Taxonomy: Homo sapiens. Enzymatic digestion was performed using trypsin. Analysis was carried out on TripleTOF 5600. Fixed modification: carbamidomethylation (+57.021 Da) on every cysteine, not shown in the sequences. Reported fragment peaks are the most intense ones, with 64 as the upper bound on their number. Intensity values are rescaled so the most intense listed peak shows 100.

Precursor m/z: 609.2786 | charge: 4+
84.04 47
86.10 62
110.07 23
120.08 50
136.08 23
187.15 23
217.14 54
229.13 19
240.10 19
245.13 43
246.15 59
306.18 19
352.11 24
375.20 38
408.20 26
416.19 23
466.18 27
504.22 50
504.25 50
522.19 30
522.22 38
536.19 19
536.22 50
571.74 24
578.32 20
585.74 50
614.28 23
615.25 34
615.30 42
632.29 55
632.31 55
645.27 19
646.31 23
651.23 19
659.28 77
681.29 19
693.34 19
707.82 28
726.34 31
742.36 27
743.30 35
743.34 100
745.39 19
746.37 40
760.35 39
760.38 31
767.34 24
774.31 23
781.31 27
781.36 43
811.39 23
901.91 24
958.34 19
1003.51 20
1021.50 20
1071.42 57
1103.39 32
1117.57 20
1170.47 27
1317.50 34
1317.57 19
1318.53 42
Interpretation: ITDCFHCHVFPFLQQEEAR (near certain, 99%)
Modified residues: only the fixed ones; Chemical formula: C108H156N30O31S2; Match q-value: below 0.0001; Source protein: V-type proton ATPase 116 kDa subunit a 3 (TCIRG1, Q13488); Observed mass: 2433.085 Da
Explained peaks:
84.04  immonium E-H2O
86.10  immonium L/I
120.08  immonium F
187.15  a2
229.13  y2-NH3
245.13  int FP
246.15  y2
375.20  y3
504.25  y4
536.22  b8^2
585.74  b9^2
614.28  y5-H2O
632.29  y5
659.28  b10^2
707.82  b11^2
742.36  y6-H2O
743.34  y6-NH3
760.35  y6
774.31  b6
901.91  b14^2
1071.42  b8
1117.57  y9
1170.47  b9
1317.57  b10